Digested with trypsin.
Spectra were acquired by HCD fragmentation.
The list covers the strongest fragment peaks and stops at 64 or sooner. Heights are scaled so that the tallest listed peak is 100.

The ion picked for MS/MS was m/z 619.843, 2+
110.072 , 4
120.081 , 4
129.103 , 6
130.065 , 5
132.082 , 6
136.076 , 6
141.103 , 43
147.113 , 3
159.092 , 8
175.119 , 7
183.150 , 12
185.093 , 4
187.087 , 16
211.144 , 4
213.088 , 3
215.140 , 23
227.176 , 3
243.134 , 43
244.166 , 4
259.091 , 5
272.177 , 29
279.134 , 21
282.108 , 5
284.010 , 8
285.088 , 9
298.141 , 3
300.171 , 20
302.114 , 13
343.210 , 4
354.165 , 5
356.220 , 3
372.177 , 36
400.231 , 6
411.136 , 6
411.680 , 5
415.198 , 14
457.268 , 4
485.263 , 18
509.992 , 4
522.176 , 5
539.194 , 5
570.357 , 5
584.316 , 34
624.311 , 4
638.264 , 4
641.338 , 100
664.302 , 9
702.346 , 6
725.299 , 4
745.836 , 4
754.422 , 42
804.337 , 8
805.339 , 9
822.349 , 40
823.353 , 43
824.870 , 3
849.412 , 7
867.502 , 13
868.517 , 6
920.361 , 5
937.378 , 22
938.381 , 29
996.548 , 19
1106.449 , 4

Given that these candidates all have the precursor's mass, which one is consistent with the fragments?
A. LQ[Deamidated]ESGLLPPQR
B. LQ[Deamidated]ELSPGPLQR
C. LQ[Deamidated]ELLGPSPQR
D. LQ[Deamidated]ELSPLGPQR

C.

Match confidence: secure, 99%
Interpreted peaks: y1 at 175.119, int. PS at 185.093, a2 at 215.140, int. LL at 227.176, b2 at 243.134, int. Q[Deamidated]E at 259.091, b3-H2O at 354.165, int. ELL at 356.220, b3 at 372.177, y3 at 400.231, a4 at 457.268, b4 at 485.263, y5 at 584.316, y6-NH3 at 624.311, y6 at 641.338, y7 at 754.422, y8 at 867.502, y9 at 996.548